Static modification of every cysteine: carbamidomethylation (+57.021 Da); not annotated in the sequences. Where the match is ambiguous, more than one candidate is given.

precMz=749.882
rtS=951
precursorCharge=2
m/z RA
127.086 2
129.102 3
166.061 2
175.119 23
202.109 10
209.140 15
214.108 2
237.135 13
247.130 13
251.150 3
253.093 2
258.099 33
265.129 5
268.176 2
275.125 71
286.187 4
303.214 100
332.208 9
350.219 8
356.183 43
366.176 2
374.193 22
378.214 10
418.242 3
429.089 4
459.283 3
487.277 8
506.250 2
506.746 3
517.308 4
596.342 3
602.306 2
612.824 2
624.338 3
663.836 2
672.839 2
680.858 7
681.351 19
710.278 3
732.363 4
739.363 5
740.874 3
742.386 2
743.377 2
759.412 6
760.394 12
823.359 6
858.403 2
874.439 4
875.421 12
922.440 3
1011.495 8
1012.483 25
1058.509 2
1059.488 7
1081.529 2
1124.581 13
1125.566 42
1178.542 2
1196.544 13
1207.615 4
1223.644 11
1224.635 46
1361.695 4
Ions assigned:
175.119,y1 +R
303.214,y2 +K
418.242,y3 +D
517.308,y4 +V
760.394,y6 +QN[+0.9840]
875.421,y7 +D
1012.483,y8 +H
506.746,y8++
1125.566,y9 +L
1224.635,y10 +V
612.824,y10++
1361.695,y11 +H
681.351,y11++
275.125,b2 +HH
374.193,b3 +V
487.277,b4 +L
624.338,b5 +H
739.363,b6 +D
1196.544,b10
286.187,y2-NH3
742.386,y6-H2O
858.403,y7-NH3
1207.615,y10-NH3
672.839,y11-NH3++
356.183,b3-H2O
1178.542,b10-H2O
247.130,a2
459.283,a4
596.342,a5
740.874,precursor-H2O++
209.140,int HV-CO
237.135,int HV
251.150,int LH
253.093,int HD
350.219,int HVL
366.176,int LHD
Suggested sequence: HHVLHDQN[+0.9840]VDKR
Assignment confidence: low
Also possible: HHVLHDQ[+0.9840]NVDKR - low
Positional isomers that this scan does not fully resolve.
Protein: 2-oxoglutarate dehydrogenase complex component E1 (OGDH, Q02218)
Taxon: Homo sapiens
Observed mass: 1497.749 Da

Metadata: Sample organism: Homo sapiens. Sample conditions: clinical group: histologically normal; time: adult; material: heart; extract: basic reversed-phase peptide fractionation; method: basic reversed-phase fractionation, LTQ Orbitrap Elite; fraction: 11. For digestion, trypsin was used. The method of fragmentation was HCD.